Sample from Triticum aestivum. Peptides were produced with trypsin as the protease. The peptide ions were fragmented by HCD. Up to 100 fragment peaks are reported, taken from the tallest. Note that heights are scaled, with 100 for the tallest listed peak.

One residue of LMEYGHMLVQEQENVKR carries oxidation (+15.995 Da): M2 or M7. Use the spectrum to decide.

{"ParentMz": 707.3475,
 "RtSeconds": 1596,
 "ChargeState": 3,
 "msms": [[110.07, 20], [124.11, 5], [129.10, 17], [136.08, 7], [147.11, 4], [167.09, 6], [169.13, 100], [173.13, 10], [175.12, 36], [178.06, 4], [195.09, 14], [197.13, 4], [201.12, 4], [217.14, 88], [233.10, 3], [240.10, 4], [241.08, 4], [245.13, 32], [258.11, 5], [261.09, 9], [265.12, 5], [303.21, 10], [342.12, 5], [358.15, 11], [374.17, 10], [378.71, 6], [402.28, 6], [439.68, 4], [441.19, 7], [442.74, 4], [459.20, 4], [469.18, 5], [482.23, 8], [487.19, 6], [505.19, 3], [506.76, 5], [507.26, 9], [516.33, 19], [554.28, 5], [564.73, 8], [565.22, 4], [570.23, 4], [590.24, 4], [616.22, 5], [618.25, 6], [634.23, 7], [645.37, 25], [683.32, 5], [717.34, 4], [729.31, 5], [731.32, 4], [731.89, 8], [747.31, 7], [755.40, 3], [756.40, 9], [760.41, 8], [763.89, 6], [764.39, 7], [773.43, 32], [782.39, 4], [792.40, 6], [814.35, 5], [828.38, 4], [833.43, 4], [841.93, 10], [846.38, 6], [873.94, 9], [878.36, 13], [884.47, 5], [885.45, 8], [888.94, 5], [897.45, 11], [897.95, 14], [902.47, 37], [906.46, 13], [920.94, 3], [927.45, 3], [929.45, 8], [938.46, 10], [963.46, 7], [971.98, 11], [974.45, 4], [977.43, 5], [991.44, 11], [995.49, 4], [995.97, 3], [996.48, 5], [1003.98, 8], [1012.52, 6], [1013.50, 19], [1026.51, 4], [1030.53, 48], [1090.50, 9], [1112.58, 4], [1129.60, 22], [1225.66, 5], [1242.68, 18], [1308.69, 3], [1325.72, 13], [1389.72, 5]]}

With the modification on M7 there is a fit to b2 at 245.13, b3 at 374.17 and y15++ at 938.46; with it on M2 there is not. The site is M7: LMEYGHM(+15.99)LVQEQENVKR.

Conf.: 0.99
Peak assignments: immonium H (110.07); immonium Y (136.08); GH-CO internal (167.09); y1 (175.12); GH internal (195.09); a2 (217.14); ME-CO internal (233.10); QE-H2O internal (240.10); b2 (245.13); QE internal (258.11); ME internal (261.09); y2 (303.21); GHM(+15.99) internal (342.12); YGH internal (358.15); b3 (374.17); y6-NH3++ (378.71); y3 (402.28); b7++ (439.68); y7-H2O++ (442.74); EYGH internal (487.19); YGHM(+15.99) internal (505.19); y8-H2O++ (506.76); y8-NH3++ (507.26); y4 (516.33); y5 (645.37); b6 (731.32); y12-CH4SO++ (731.89); y6-NH3 (756.40); y13-CH4SO++ (760.41); y12++ (763.89); y12++ iso1 (764.39); y6 (773.43); y13++ (792.40); b7-CH4SO (814.35); y14-CH4SO++ (841.93); y14++ (873.94); b7 (878.36); y7-NH3 (885.45); y7 (902.47); y15-CH4SO++ (906.46); b8-CH4SO (927.45); y15-H2O++ (929.45); y15++ (938.46); y16-CH4SO++ (971.98); b8 (991.44); y16++ (1003.98); y8-H2O (1012.52); y8-NH3 (1013.50); b9-CH4SO (1026.51); y8 (1030.53); b9 (1090.50); y9-NH3 (1112.58); y9 (1129.60); y10-NH3 (1225.66); y10 (1242.68); y11-CH4SO (1325.72); y11 (1389.72)